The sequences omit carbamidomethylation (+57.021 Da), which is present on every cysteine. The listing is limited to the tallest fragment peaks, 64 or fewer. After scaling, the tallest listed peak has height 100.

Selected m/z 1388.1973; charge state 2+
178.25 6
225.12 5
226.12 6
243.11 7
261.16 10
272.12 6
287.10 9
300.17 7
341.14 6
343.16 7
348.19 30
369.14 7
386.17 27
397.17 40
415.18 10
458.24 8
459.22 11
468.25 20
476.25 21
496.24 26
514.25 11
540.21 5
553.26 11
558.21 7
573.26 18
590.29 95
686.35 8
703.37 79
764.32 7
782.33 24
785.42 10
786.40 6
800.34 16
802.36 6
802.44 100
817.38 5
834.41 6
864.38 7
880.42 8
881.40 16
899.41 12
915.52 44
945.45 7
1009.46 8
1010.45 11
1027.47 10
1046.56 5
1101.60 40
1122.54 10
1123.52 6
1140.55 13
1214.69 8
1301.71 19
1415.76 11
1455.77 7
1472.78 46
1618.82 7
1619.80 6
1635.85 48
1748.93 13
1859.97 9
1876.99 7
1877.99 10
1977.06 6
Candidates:
* ELGDVGNDVQIYGNSLWIVINQSNK: 99%
Chemical formula: C122H191N33O41
Bond coverage: 18 of 24
Observed mass: 2774.380 Da
Fragment assignments:
178.25 6 unknown
225.12 5 b2-H2O
226.12 6 unknown
243.11 7 int(NQ)
261.16 10 y2
272.12 6 int(GDV)
287.10 9 int(GND)
300.17 7 int(LW)
341.14 6 unknown
343.16 7 int(DVQ)
348.19 30 y3
369.14 7 unknown
386.17 27 int(DVGN)
397.17 40 b4-H2O
415.18 10 b4
458.24 8 y4-H2O
459.22 11 y4-NH3
468.25 20 unknown
476.25 21 y4
496.24 26 b5-H2O
514.25 11 b5
540.21 5 unknown
553.26 11 b6-H2O
558.21 7 unknown
573.26 18 y5-NH3
590.29 95 y5
686.35 8 y6-NH3
703.37 79 y6
764.32 7 unknown
782.33 24 b8-H2O
785.42 10 y7-NH3
786.40 6 unknown
800.34 16 b8
802.36 6 unknown
802.44 100 y7
817.38 5 unknown
834.41 6 unknown
864.38 7 unknown
880.42 8 unknown
881.40 16 b9-H2O
899.41 12 b9
915.52 44 y8
945.45 7 unknown
1009.46 8 b10-H2O
1010.45 11 b10-NH3
1027.47 10 b10
1046.56 5 unknown
1101.60 40 y9
1122.54 10 b11-H2O
1123.52 6 b11-NH3
1140.55 13 b11
1214.69 8 y10
1301.71 19 y11
1415.76 11 y12
1455.77 7 y13-NH3
1472.78 46 y13
1618.82 7 y14-NH3
1619.80 6 unknown
1635.85 48 y14
1748.93 13 y15
1859.97 9 y16-NH3
1876.99 7 y16
1877.99 10 y16 M+1
1977.06 6 unknown

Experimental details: Sampled organism(s): Prevotella intermedia ATCC 25611 = DSM 20706. The sample: strain: ATCC 25611. The proteins underwent trypsin digestion. Instrument | Orbitrap Fusion Lumos.